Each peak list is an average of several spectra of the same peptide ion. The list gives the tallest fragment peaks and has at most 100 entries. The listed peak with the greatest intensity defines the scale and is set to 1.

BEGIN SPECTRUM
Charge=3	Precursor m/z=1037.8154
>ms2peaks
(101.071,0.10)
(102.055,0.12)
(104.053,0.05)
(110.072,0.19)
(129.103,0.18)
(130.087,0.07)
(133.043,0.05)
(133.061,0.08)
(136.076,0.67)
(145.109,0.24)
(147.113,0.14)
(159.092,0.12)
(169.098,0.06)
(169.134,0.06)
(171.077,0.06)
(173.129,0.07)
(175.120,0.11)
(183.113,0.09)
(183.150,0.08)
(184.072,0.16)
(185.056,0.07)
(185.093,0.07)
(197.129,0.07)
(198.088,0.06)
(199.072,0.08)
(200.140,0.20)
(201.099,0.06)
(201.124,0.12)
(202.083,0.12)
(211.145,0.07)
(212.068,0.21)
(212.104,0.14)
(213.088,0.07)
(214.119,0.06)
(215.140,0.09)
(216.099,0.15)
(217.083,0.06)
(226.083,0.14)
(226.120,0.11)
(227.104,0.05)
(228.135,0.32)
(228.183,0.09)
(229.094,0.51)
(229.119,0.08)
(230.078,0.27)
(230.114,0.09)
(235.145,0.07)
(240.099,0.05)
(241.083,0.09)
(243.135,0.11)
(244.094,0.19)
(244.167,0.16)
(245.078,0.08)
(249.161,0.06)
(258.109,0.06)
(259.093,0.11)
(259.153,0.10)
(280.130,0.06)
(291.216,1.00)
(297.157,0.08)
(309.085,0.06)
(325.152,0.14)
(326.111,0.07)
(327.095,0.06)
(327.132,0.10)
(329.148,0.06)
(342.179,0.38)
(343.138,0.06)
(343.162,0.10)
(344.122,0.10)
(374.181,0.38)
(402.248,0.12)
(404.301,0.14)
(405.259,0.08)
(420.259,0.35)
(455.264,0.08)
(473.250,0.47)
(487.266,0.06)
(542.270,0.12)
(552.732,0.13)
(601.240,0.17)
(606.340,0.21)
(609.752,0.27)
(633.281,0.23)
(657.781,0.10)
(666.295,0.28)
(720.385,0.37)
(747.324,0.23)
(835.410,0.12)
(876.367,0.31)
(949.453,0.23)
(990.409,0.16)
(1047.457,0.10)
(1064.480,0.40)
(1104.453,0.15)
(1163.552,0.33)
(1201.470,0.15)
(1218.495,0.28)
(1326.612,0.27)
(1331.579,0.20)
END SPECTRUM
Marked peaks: 102.055 (immonium E); 133.043 (immonium C(cam)); 136.076 (immonium Y); 145.109 (intact tag); 159.092 (immonium W); 200.140 (NI-CO internal); 201.099 (NN-CO internal); 202.083 (DN-CO internal); 216.099 (NE-CO internal); 226.083 (NE-H2O internal); 228.135 (NI internal); 229.094 (NN internal); 230.078 (DN internal); 244.094 (NE internal); 259.153 (b1); 291.216 (y1); 329.148 (VDN internal); 342.179 (NNI internal); 343.138 (NNN internal); 344.122 (NDN internal); 374.181 (b2); 402.248 (y2-H2O); 420.259 (y2); 455.264 (NNII internal); 473.250 (b3); 606.340 (y3); 633.281 (b4); 720.385 (y4); 747.324 (b5); 835.410 (y5); 876.367 (b6); 949.453 (y6); 990.409 (b7); 1047.457 (y7-NH3); 1064.480 (y7); 1104.453 (b8); 1163.552 (y8); 1201.470 (b9-NH3); 1218.495 (b9); 1326.612 (y9); 1331.579 (b10)
Match: [iTRAQ4plex]-NDVC[Carbamidomethyl]NENNNIINNLYVDNDNWEK[iTRAQ4plex]
Estimated confidence: 99%
Other possibilities: none
Modified residues: an iTRAQ 4-plex tag on the N-terminus, carbamidomethylation on C4 and an iTRAQ 4-plex tag on K23; Intensity explained: 63%; Cleavages seen: 19 of 22; Order taken from the database: I11-L14

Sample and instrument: The sample analysed here came from Plasmodium falciparum. Method used for fragmentation: HCD.